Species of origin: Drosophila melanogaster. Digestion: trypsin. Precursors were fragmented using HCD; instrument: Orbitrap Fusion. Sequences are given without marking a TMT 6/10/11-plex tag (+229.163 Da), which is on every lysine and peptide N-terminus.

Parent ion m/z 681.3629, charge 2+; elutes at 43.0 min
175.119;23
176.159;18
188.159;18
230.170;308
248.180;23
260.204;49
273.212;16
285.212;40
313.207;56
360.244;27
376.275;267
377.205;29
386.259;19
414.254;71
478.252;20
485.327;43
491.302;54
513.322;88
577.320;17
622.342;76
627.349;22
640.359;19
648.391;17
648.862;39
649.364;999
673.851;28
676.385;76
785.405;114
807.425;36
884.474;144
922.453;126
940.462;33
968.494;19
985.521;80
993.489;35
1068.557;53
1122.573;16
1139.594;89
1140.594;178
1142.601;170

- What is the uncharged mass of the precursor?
  Subtract 1.00728 from the m/z and multiply the result by 2: 1360.711 Da.

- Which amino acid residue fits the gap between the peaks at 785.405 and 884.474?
  A residue mass of 99.068, that of valine (V), matches the observed gap of 99.069.

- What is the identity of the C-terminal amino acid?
  K, lysine.

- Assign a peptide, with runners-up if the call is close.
  M[Oxidation]TVYMDK, probability 99%

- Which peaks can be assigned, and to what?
  * 376.275 = y1+
* 491.302 = y2+
* 622.342 = y3+
* 785.405 = y4+
* 884.474 = y5+
* 985.521 = y6+
* 377.205 = b1+
* 478.252 = b2+
* 577.320 = b3+
* 968.494 = y6-NH3+
* 414.254 = b2-CH4SO+
* 513.322 = b3-CH4SO+
* 676.385 = b4-CH4SO+
* 807.425 = b5-CH4SO+
* 922.453 = b6-CH4SO+
* 649.364 = p-CH4SO++
* 230.170 = whole tag